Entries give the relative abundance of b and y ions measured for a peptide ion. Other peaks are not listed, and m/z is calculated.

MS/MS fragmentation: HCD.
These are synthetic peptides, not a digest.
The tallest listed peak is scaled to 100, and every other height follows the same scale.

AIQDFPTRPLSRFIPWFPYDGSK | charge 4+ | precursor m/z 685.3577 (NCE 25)
147.11=1 "y1"
185.13=28 "b2"
234.14=1 "y2"
291.17=5 "y3"
313.19=6 "b3"
333.66=7 "y6++"
406.19=1 "y4"
407.19=1 "y7++"
428.21=2 "b4"
465.25=1 "b8++"
548.31=1 "b14+++"
548.76=1 "y9++"
569.26=1 "y5"
575.28=1 "b5"
580.66=1 "b15+++"
642.68=1 "b16+++"
656.02=1 "y16+++"
666.31=13 "y6"
689.70=1 "y17+++"
722.05=11 "y18+++"
765.41=1 "b13++"
771.07=11 "y19+++"
778.41=1 "b19+++"
809.41=34 "y20+++"
813.38=2 "y7"
821.96=1 "b14++"
852.10=100 "y21+++"
889.80=1 "y22+++"
905.47=1 "y15++"
963.52=3 "b16++"
1037.06=1 "b17++"

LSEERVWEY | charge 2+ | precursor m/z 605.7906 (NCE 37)
182.08=45 "y1"
201.12=14 "b2"
308.16=1 "b5++"
311.12=2 "y2"
459.21=2 "b4"
515.25=3 "b8++"
615.31=42 "b5"
714.38=18 "b6"
752.37=15 "y5"
881.42=35 "y6"
900.46=23 "b7"
1010.46=53 "y7"
1029.50=19 "b8"
1097.49=100 "y8"

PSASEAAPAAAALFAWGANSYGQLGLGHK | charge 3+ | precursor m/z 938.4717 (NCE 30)
147.11=8 "y1"
185.09=29 "b2"
256.13=33 "b3"
284.17=11 "y2"
341.19=35 "y3"
343.16=24 "b4"
454.28=14 "y4"
472.20=35 "b5"
486.77=3 "y9++"
511.30=55 "y5"
530.28=5 "y10++"
543.24=42 "b6"
587.30=12 "y11++"
614.28=67 "b7"
622.82=7 "y12++"
624.38=28 "y6"
651.33=17 "y13++"
711.33=5 "b8"
744.37=31 "y14++"
752.44=6 "y7"
779.89=12 "y15++"
782.37=12 "b9"
809.46=44 "y8"
853.41=32 "b10"
853.43=32 "y16++"
909.97=5 "y17++"
924.44=25 "b11"
945.49=5 "y18++"
972.53=31 "y9"
995.48=67 "b12"
1016.52=6 "y20++"
1052.04=3 "y21++"
1059.56=30 "y10"
1100.57=55 "y22++"
1108.56=32 "b13"
1136.09=14 "y23++"
1171.61=11 "y24++"
1173.60=41 "y11"
1244.64=27 "y12"
1255.63=9 "b14"
1279.64=5 "y26++"
1301.66=100 "y13"
1315.16=4 "y27++"
1326.67=21 "b15"
1358.68=3 "y28++"
1487.74=61 "y14"
1558.78=34 "y15"
1705.84=19 "y16"
1818.93=4 "y17"
1889.97=3 "y18"

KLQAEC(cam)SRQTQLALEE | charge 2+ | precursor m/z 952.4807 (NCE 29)
148.06=4 "y1"
242.19=6 "b2"
277.10=6 "y2"
370.24=11 "b3"
441.28=3 "b4"
461.22=4 "y4"
570.32=5 "b5"
601.80=5 "b10++"
665.83=35 "b11++"
722.37=38 "b12++"
757.89=100 "b13++"
814.43=60 "b14++"
878.95=53 "b15++"
888.43=7 "y15++"
1174.61=5 "y10"
1334.64=5 "y11"
1534.72=5 "y13"

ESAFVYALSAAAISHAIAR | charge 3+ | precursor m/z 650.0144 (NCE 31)
175.12=12 "y1"
217.08=13 "b2"
246.16=9 "y2"
288.12=28 "b3"
327.69=4 "y6++"
359.24=7 "y3"
384.23=4 "y7++"
419.75=7 "y8++"
430.28=12 "y4"
435.19=12 "b4"
455.27=14 "y9++"
490.79=17 "y10++"
534.30=48 "y11++"
567.34=24 "y5"
590.84=52 "y12++"
626.36=57 "y13++"
654.37=71 "y6"
707.89=100 "y14++"
757.43=35 "y15++"
767.45=49 "y7"
830.96=10 "y16++"
838.49=57 "y8"
866.48=4 "y17++"
909.53=61 "y9"
910.00=2 "y18++"
980.56=35 "y10"
1067.60=59 "y11"
1180.68=13 "y12"
1251.72=9 "y13"
1414.78=3 "y14"

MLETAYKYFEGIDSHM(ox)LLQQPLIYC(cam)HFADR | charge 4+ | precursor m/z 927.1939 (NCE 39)
175.12=88 "y1"
181.10=15 "y3++"
245.13=53 "b2"
323.16=12 "y5++"
361.18=26 "y3"
374.17=27 "b3"
403.17=12 "y6++"
475.22=13 "b4"
508.25=42 "y4"
546.26=21 "b5"
645.31=59 "y5"
646.32=28 "y10++"
805.34=63 "y6"
968.40=100 "y7"
1000.48=12 "b8"
1081.49=61 "y8"
1194.57=15 "y9"
1291.63=80 "y10"
1419.68=14 "y11"

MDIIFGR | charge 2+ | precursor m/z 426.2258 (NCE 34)
175.12=26 "y1"
232.14=15 "y2"
246.65=1 "y4++"
247.07=69 "b2"
360.16=11 "b3"
379.21=80 "y3"
492.29=100 "y4"
605.38=84 "y5"
720.40=82 "y6"

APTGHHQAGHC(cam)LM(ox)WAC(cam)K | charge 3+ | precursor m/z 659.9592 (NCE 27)
169.10=11 "b2"
307.14=24 "y2"
497.73=19 "b10++"
577.75=21 "b11++"
634.29=18 "b12++"
707.81=18 "b13++"
757.83=21 "y12++"
800.85=17 "b14++"
836.37=62 "b15++"
854.87=18 "y14++"
905.39=100 "y15++"
953.92=21 "y16++"
984.41=24 "y7"

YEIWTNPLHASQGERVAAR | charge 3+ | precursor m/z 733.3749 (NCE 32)
175.12=12 "y1"
293.11=91 "b2"
406.20=17 "b3"
416.26=3 "y4"
522.78=11 "y10++"
591.31=18 "y11++"
592.28=10 "b4"
647.85=8 "y12++"
696.38=87 "y13++"
753.40=45 "y14++"
803.92=100 "y15++"
896.96=90 "y16++"
953.51=40 "y17++"
1018.03=9 "y18++"

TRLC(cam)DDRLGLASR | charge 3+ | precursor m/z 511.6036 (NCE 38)
175.12=17 "y1"
223.64=1 "y4++"
258.16=6 "b2"
262.15=3 "y2"
308.69=1 "y6++"
323.65=1 "b5++"
333.19=10 "y3"
371.24=3 "b3"
381.17=1 "b6++"
386.74=43 "y7++"
444.26=100 "y8++"
446.27=5 "y4"
459.22=7 "b7++"
501.77=5 "y9++"
503.29=31 "y5"
515.76=1 "b8++"
531.27=4 "b4"
544.27=4 "b9++"
581.79=11 "y10++"
600.81=5 "b10++"
616.38=16 "y6"
636.33=5 "b11++"
638.33=20 "y11++"
646.30=36 "b5"
679.85=3 "b12++"
761.32=8 "b6"

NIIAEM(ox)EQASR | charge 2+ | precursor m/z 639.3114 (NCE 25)
175.12=4 "y1"
228.13=82 "b2"
262.15=9 "y2"
333.19=10 "y3"
341.22=39 "b3"
369.17=1 "y6++"
412.26=10 "b4"
433.69=5 "y7++"
461.25=6 "y4"
469.21=5 "y8++"
525.75=53 "y9++"
541.30=3 "b5"
582.29=3 "y10++"
590.29=9 "y5"
688.33=2 "b6"
737.32=16 "y6"
817.38=2 "b7"
866.37=33 "y7"
937.40=100 "y8"
945.43=2 "b8"
1016.47=2 "b9"
1050.49=86 "y9"
1103.50=1 "b10"
1163.57=1 "y10"

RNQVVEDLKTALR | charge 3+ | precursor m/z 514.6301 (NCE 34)
175.12=15 "y1"
200.11=6 "b3++"
230.65=1 "y4++"
249.64=10 "b4++"
271.15=2 "b2"
288.20=3 "y2"
294.70=19 "y5++"
299.18=5 "b5++"
351.24=35 "y6++"
359.24=16 "y3"
363.70=2 "b6++"
399.21=29 "b3"
408.75=8 "y7++"
421.21=1 "b7++"
460.29=100 "y4"
473.27=3 "y8++"
498.28=32 "b4"
522.81=2 "y9++"
541.80=1 "b9++"
588.38=32 "y5"
592.33=2 "b10++"
597.35=16 "b5"
627.84=1 "b11++"
693.39=1 "y12++"
701.47=7 "y6"
726.39=8 "b6"
816.49=8 "y7"
841.42=56 "b7"
945.54=9 "y8"
954.50=10 "b8"
1044.60=2 "y9"
1082.60=1 "b9"
1143.67=1 "y10"

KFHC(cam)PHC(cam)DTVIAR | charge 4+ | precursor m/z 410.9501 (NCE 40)
175.12=81 "y1"
180.12=3 "y3++"
246.16=60 "y2"
276.17=5 "b2"
287.13=1 "b4++"
359.24=100 "y3"
361.48=2 "b8+++"
404.19=8 "b6++"
413.23=6 "b3"
458.31=12 "y4"
484.20=3 "b7++"
541.72=10 "b8++"
559.36=2 "y5"
573.26=5 "b4"
834.41=1 "y7"

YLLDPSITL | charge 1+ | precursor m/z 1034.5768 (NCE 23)
233.15=1 "y2"
277.15=5 "b2"
346.23=1 "y3"
390.24=2 "b3"
433.27=1 "y4"
505.27=14 "b4"
530.32=100 "y5"
602.32=3 "b5"
645.35=21 "y6"
689.35=18 "b6"
758.43=11 "y7"
802.43=87 "b7"
871.51=1 "y8"
903.48=35 "b8"